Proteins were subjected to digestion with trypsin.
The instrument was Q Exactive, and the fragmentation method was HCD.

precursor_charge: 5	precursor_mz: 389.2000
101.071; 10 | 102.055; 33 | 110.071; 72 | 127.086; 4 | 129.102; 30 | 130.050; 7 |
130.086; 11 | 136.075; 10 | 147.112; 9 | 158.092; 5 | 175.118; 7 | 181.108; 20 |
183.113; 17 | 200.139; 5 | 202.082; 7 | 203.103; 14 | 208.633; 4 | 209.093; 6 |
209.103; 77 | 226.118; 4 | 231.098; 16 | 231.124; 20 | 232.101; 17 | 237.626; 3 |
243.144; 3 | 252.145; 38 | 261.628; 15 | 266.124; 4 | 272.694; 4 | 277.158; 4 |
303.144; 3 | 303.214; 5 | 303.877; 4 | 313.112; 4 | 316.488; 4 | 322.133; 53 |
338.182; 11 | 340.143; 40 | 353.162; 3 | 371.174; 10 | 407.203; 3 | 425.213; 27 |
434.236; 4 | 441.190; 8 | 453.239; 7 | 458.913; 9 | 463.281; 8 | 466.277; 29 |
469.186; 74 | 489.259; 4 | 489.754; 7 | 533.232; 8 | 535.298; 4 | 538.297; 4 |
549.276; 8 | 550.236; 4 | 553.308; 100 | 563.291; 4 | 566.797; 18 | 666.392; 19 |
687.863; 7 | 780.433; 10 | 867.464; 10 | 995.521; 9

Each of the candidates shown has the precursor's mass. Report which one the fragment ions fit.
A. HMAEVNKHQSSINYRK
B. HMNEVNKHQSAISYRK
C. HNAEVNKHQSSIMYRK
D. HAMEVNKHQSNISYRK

Best fit: D

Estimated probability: 99%
Annotation: 147.11: y1 +K, 303.21: y2 +R, 466.28: y3 +Y, 553.31: y4 +S, 277.16: y4++, 666.39: y5 +I, 780.43: y6 +N, 867.46: y7 +S, 434.24: y7++, 995.52: y8 +Q, 566.80: y9++ +H, 687.86: y11++ +NK, 458.91: y11+++, 209.10: b2 +HA, 340.14: b3 +M, 469.19: b4 +E, 316.49: b8+++, 129.10: y1-H2O, 130.09: y1-NH3, 535.30: y4-H2O, 489.26: y8-H2O++, 489.75: y8-NH3++, 322.13: b3-H2O, 181.11: a2, 441.19: a4, 202.08: int. SN, 243.14: int. NK, 266.12: int. HQ, 407.20: int. SYR, 101.07: imm. Q, 102.06: imm. E, 110.07: imm. H, 136.08: imm. Y